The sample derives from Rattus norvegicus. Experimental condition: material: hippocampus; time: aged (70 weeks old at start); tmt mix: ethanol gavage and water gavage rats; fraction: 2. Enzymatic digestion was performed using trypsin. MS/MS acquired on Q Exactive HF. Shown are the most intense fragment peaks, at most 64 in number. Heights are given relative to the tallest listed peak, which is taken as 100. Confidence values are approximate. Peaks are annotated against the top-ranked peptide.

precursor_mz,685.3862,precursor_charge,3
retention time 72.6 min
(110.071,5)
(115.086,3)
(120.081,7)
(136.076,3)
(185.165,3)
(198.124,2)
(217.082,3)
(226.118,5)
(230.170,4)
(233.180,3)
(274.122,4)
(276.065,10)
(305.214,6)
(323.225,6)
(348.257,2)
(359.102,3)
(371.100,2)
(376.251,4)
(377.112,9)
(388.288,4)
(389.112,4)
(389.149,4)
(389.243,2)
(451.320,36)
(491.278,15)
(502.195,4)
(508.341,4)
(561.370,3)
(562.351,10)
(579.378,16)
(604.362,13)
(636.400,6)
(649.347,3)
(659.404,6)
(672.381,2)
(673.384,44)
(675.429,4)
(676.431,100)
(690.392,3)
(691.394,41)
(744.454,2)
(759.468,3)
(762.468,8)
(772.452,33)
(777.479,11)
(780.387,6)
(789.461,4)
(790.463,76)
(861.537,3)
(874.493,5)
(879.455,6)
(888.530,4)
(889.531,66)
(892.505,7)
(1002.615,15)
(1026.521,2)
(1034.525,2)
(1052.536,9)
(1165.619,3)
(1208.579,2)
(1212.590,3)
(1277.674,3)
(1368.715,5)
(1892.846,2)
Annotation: PQ-CO internal (198.124); DT internal (217.082); PQ internal (226.118); IC[+57.0215] internal (274.122); C[+57.0215]D internal (276.065); intact tag (305.214); a1+ (348.257); C[+57.0215]DT-H2O internal (359.102); b1+ (376.251); C[+57.0215]DT internal (377.112); IC[+57.0215]D internal (389.149); y4++ (389.243); y1+ (451.320); b2+ (491.278); y2-H2O+ (561.370); y2-NH3+ (562.351); y2+ (579.378); b3+ (604.362); y3-NH3+ (659.404); b4-H2O+ (673.384); y3+ (676.431); b4+ (691.394); y4-H2O+ (759.468); a5+ (762.468); b5-H2O+ (772.452); y4+ (777.479); b5+ (790.463); a6+ (861.537); y5-H2O+ (874.493); b6+ (889.531); y5+ (892.505); b7+ (1002.615); y6-H2O+ (1034.525); y6+ (1052.536); y7+ (1165.619); b9+ (1277.674)
First choice: [+304.2071]-ADISVVIC[+57.0215]DTPQK[+304.2071]
ID confidence: 99%
Calculated mass: 2053.1375 Da
Error: -0.3 ppm
Intensity explained: 85%
Bonds covered: 12 of 12
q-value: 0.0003
Species: Rattus norvegicus
Precursor neutral mass: 2053.137 Da